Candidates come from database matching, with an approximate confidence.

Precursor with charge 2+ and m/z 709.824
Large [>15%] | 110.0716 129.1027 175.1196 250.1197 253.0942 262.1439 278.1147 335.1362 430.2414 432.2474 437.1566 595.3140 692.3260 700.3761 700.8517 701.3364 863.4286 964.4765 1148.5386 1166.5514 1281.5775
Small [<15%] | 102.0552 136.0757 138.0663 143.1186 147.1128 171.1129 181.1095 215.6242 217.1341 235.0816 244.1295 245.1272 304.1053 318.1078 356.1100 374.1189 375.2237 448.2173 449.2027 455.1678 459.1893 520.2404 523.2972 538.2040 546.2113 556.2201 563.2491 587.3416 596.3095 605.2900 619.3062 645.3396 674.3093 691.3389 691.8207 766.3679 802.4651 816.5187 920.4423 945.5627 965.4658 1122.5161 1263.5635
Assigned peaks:
y1: 175.1196
y4: 520.2404
y5: 619.3062
y6: 766.3679
y7: 863.4286
y8: 964.4765
y9: 1166.5514
y10: 1281.5775
b2: 253.0942
b3: 455.1678
b4: 556.2201
y2-NH3: 245.1272
y9-H2O: 1148.5386
y10-H2O: 1263.5635
b2-H2O: 235.0816
b3-H2O: 437.1566
b4-H2O: 538.2040
DW[Oxidation] internal: 318.1078
E immonium: 102.0552
H immonium: 110.0716
First choice: HDW[Oxidation]TPFVEESR, 90%
Matched intensity: 48%
Bond coverage: 8 of 10
Stretches of unproven order: E8-S10

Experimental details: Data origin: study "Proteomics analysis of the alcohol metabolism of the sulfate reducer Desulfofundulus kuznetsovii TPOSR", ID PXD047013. Source species: Desulfofundulus sp. TPOSR. Cell pellets sonicated in Tris-HCl, reduced (DTT), denatured (urea), alkylated (acrylamide), protein aggregation capture on magnetic beads, trypsin digestion, C8 cleanup; nanoLC C18 50 min gradient, Orbitrap Exploris 480 MS/MS, label-free quantification. Conditions of this sample: strain: TPOSR (DSM 110707); genome: GCF_011393055.1; material: cells; treatment: lactate (20 mM) as electron donor; time: mid-exponential phase. Cleaved with trypsin. Peptides were fragmented with HCD and the spectra were recorded on Orbitrap Exploris 480.